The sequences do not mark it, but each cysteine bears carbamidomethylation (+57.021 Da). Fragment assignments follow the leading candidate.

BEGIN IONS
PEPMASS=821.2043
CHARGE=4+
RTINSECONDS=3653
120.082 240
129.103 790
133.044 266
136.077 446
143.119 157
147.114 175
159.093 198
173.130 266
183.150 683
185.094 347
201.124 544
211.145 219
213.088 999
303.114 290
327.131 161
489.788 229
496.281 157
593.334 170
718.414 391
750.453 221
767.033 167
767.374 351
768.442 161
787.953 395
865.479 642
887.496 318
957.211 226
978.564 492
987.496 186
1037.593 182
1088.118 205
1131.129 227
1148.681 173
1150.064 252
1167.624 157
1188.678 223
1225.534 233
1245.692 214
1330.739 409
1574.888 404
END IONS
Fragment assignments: y1 (147.11), y6 (750.45), y7 (865.48), y8 (978.56), y8++ (489.79), y10 (1148.68), y14 (1574.89), y14++ (787.95), y21++ (1131.13), y27+++ (957.21), b2 (201.12), y1-H2O (129.10), a2 (173.13), internal-PIGLD (496.28), internal-PDPIGL (593.33), imm(Y) (136.08)
Possible peptides:
- LSPDPIGLDLSTGEAIKPTDLGIIDNYVVKK | high, 90%
Modifications: none
Calculated mass: 3280.7806 Da
Precursor error: +2.3 ppm
Source protein: T-complex protein 1 subunit zeta (LOC113496326, A0A7E5VT10)
Stretches of unproven order: L1-S2, P3-D4, P5-L10, S11-K17, P18-L21, G22-I23, N26-K30

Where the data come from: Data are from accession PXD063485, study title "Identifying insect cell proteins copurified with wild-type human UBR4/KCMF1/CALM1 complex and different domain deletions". Species of origin: Trichoplusia ni. Human UBR4/KCMF1/CALM1 E4 ubiquitin ligase complexes (wild type and deletions of the KCMF1 ZZ-DZB domain, the UBR4 BS2 domain or the UBR4 UBL domain) were purified from insect cells. LC-MS identified insect proteins that copurify with the complexes, looking for proteins lost on domain deletion. Digests with three proteases were used to map the native N-termini of the copurified proteins. Each run is a combined search result covering several complex variants. Recorded for this sample: strain: High Five cells; material: purified recombinant human UBR4/KCMF1/CALM1 complex with copurified insect proteins; extract: HisTrap affinity and size-exclusion purification. Protein digestion was performed with trypsin. Instrument = Orbitrap Exploris 480; fragmentation = HCD.